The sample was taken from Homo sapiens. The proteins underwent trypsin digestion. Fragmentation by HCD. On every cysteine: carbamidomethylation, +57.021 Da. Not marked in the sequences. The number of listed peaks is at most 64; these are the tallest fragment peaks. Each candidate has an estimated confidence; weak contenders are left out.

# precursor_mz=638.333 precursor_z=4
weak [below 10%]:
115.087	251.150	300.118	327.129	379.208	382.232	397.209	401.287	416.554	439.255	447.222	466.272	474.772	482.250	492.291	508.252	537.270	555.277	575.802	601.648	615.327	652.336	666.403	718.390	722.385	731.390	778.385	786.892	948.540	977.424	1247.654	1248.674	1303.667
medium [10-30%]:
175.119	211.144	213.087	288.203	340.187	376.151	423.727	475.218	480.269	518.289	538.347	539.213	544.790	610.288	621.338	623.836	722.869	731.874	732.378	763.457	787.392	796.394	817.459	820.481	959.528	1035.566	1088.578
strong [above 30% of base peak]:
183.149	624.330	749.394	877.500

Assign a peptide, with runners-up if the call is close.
{"GAELHLQPLEGGTPN[Deamidated]SAGGPGAHILR": 0.99}

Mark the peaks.
- y1+, 175.119
- y2+, 288.203
- y3+, 401.287
- y4+, 538.347
- y6+, 666.403
- y7+, 763.457
- y7++, 382.232
- y8+, 820.481
- y9+, 877.500
- y9++, 439.255
- y10+, 948.540
- y10++, 474.772
- y11+, 1035.566
- y11++, 518.289
- y12++, 575.802
- y13+, 1247.654
- y13++, 624.330
- y13+++, 416.554
- y16++, 731.874
- y17++, 796.394
- b5+, 508.252
- b6+, 621.338
- b7+, 749.394
- b8++, 423.727
- b9+, 959.528
- b9++, 480.269
- b10+, 1088.578
- b10++, 544.790
- b13+, 1303.667
- b13++, 652.336
- y13-H2O++, 615.327
- y16-H2O++, 722.869
- y17-H2O++, 787.392
- b7-H2O+, 731.390
- PL-CO internal, 183.149
- PL internal, 211.144
- PN[Deamidated] internal, 213.087
- LH internal, 251.150
- PN[Deamidated]S internal, 300.118
- PLE internal, 340.187
- HLQ internal, 379.208
- PLEG internal, 397.209
- LHLQ internal, 492.291
- PLEGGT internal, 555.277
- y16++ iso1, 732.378

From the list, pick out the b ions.
b5, b6, b7, b8, b9, b10 and b13.

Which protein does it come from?
A disintegrin and metalloproteinase with thrombospondin motifs 4 (ADAMTS4, O75173), residues 157 to 182.

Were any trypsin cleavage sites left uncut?
No site was missed.